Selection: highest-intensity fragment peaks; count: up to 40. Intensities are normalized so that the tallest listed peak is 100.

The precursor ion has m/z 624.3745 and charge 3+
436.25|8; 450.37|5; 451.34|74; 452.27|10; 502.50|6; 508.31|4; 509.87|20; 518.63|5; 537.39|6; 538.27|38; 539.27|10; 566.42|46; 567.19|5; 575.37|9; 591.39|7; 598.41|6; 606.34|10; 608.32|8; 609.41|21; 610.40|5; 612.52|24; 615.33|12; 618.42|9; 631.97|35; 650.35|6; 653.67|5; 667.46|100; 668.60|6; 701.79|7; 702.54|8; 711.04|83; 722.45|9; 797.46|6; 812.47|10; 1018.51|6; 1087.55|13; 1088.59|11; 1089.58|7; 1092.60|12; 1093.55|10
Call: [+304.2071]-STSQVAASLLASK[+304.2071]
Chance of being right: 90%
Competing matches: nothing close
Modified residues: a TMTpro tag on the N-terminus and a TMTpro tag on K13
Calculated mass: 1870.1021 Da
Error: -0.2 ppm
Bond coverage: 4 of 12
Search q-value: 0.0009
Species: Homo sapiens
Measured neutral mass: 1870.102 Da
Interpreted peaks:
mz,ion
451.34,y1
452.27,y1 M+1
509.87,b8-H2O(2+)
538.27,y2
539.27,y2 M+1
566.42,b9-H2O(2+)
575.37,b9(2+)
591.39,y3-H2O
609.41,y3
610.40,y3 M+1
618.42,precursor-H2O(3+)
631.97,b10(2+)
667.46,b11(2+)
711.04,b12(2+)
722.45,y4
1018.51,b8-H2O

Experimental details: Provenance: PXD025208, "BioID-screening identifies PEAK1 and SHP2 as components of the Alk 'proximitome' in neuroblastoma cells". Organism of origin: Homo sapiens. Experimental condition: strain: neuroblastoma cell line expressing inducible ALK-BirA*; material: cells; extract: streptavidin pull-down of biotinylated proteins. Protein cleavage by trypsin. Fragmentation: CID; instrument: Orbitrap Fusion Lumos. MS2 resolution: low (0.5 m/z tolerance).